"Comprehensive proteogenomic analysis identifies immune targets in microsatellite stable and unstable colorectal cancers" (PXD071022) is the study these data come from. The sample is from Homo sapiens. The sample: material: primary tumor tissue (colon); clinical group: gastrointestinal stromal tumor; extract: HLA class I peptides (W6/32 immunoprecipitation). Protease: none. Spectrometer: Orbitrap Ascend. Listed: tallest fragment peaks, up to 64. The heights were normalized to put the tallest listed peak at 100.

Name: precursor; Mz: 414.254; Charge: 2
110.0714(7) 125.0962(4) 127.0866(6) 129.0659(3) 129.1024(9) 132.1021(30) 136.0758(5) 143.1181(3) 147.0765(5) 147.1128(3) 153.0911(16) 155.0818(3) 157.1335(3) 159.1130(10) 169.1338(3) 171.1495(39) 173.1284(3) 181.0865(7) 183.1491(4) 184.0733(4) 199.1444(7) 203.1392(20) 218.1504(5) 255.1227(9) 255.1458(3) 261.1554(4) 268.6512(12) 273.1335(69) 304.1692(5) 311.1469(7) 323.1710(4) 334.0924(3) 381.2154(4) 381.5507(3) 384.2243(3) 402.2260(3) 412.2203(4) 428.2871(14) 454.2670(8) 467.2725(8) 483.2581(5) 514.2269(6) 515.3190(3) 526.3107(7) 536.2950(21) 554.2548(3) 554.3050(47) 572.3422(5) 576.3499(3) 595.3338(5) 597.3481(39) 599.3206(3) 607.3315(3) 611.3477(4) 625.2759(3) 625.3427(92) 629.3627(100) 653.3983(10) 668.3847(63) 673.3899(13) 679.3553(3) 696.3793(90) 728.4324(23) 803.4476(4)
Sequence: VVGGSPLAK [99%]
Modifications: none | Formula: C37H66N10O11 | Monoisotopic mass: 826.4913 Da | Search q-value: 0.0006 | Taxon: Homo sapiens | Measured neutral mass: 826.493 Da
Identified fragments:
mz,ion
147.1128,y1
218.1504,y2
428.2871,y4
515.3190,y5
572.3422,y6
629.3627,y7
728.4324,y8
199.1444,b2
129.1024,y1-H2O
611.3477,y7-H2O
171.1495,a2